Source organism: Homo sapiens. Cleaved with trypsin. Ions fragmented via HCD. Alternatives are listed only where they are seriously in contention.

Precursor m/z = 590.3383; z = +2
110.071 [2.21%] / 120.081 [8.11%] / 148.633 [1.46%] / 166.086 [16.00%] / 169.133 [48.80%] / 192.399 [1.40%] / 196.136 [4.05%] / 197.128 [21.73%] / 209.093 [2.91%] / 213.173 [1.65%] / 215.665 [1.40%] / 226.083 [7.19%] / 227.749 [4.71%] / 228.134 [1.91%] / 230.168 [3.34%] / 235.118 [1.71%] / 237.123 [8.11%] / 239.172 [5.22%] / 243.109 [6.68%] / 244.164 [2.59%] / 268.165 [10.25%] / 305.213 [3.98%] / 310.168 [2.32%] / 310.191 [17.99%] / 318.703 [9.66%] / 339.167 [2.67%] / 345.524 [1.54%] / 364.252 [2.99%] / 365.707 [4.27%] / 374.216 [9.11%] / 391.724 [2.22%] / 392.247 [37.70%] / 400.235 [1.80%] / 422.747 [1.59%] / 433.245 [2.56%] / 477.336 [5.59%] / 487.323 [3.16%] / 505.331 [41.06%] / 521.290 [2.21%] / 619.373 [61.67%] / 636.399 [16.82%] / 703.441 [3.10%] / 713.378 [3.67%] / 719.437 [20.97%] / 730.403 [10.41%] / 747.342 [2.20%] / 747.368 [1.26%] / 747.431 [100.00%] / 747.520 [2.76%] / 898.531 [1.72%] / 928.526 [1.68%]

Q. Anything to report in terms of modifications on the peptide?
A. Yes. Modification entry: a TMTpro tag on the N-terminus.

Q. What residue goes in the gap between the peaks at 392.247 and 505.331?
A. The step is 113.084; leucine or isoleucine (L/I) has residue mass 113.084 and matches it.

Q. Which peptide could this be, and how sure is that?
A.
1. [+304.2071]-SINQPVAF (0.99)

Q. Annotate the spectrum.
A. {"immonium F": 120.08, "y1": 166.09, "PV-CO internal": 169.13, "PV internal": 197.13, "IN internal": 228.13, "y2": 237.12, "NQ internal": 243.11, "PVA internal": 268.17, "cleaved tag": 305.21, "a1": 364.25, "b1": 392.25, "y4": 433.25, "a2": 477.34, "b2-H2O": 487.32, "b2": 505.33, "b3": 619.37, "a4": 719.44, "b4-NH3": 730.40, "b4": 747.43}